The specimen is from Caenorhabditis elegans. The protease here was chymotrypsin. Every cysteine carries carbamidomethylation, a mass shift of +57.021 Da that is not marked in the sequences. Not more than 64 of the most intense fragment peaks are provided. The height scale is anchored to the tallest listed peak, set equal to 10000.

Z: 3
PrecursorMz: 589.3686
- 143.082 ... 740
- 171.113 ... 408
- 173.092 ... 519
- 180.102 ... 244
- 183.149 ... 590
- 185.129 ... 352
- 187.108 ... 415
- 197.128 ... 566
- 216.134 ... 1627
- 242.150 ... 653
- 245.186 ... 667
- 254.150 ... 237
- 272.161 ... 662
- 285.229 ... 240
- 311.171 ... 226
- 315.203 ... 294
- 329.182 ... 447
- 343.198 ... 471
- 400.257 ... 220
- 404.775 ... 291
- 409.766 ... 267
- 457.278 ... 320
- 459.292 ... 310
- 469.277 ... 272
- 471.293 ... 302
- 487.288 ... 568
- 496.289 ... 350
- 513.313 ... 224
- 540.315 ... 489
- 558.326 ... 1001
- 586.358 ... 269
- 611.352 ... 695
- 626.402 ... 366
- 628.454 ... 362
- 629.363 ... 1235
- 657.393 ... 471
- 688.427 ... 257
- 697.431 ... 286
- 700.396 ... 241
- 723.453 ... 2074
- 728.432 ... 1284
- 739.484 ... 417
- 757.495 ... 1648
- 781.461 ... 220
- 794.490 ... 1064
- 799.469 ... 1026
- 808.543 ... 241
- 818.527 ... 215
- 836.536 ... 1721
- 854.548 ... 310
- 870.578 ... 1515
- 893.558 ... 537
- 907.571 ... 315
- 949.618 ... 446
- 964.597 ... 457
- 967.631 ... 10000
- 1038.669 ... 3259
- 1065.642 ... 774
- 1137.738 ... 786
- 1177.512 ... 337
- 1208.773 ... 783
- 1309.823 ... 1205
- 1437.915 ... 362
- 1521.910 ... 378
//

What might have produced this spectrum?
AAVSKTAVAPIERVKLL, probability 99%

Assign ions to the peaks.
y(2) at 245.186; y(5) at 628.454; y(6) at 757.495; y(7) at 870.578; y(8) at 967.631; y(9) at 1038.669; y(10) at 1137.738; y(11) at 1208.773; y(12) at 1309.823; y(13) at 1437.915; b(2) at 143.082; b(3) at 242.150; b(4) at 329.182; b(5) at 457.278; b(6) at 558.326; b(7) at 629.363; b(8) at 728.432; b(9) at 799.469; b(15) at 1521.910; y(6)-H2O at 739.484; y(8)-H2O at 949.618; b(4)-H2O at 311.171; b(6)-H2O at 540.315; b(7)-H2O at 611.352; b(9)-H2O at 781.461; AV internal at 171.113; TA internal at 173.092; VS internal at 187.108; SK internal at 216.134; TAV-H2O internal at 254.150; TAV internal at 272.161; VSK internal at 315.203; TAVA internal at 343.198; KTAV internal at 400.257; PIER internal at 496.289; ERVK internal at 513.313; PIERVK internal at 723.453